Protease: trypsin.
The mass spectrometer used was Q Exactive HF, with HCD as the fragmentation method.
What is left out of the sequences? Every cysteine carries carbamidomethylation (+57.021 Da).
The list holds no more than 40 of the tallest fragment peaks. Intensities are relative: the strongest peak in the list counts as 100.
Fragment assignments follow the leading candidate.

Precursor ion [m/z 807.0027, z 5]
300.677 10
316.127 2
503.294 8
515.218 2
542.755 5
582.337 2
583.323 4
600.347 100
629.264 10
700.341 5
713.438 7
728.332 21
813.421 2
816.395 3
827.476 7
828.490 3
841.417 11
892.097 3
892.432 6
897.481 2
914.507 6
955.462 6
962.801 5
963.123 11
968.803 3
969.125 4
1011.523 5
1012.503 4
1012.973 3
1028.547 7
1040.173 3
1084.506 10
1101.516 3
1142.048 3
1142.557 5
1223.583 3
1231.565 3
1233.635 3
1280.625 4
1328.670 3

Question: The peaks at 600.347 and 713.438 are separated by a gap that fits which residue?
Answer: Difference 113.091, in line with leucine or isoleucine (L/I) (residue mass 113.084).

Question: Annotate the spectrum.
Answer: y4 = 503.294; y5 +P = 600.347; y5^2+ = 300.677; y6 +I = 713.438; y7 +N = 827.476; y8 +S = 914.507; y9 +N = 1028.547; b4 = 515.218; b5 +N = 629.264; b6 +V = 728.332; b7 +I = 841.417; b8 +N = 955.462; b9 +E = 1084.506; b9^2+ = 542.755; b10 +F = 1231.565; b19^2+ = 1142.048; b20^2+ +Y = 1223.583; b22^3+ +ID = 892.097; b24^3+ +ET = 968.803; y5-H2O = 582.337; y5-NH3 = 583.323; y8-NH3 = 897.481; y9-NH3 = 1011.523; b17-NH3^2+ = 1012.973; a6 = 700.341; a7 = 813.421; int. NSN = 316.127; b22^3+ iso1 = 892.432; b19^2+ iso1 = 1142.557

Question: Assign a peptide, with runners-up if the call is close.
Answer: RDNENVINEFSSELEKHQLYIDETVNSNIPTNLR (99%)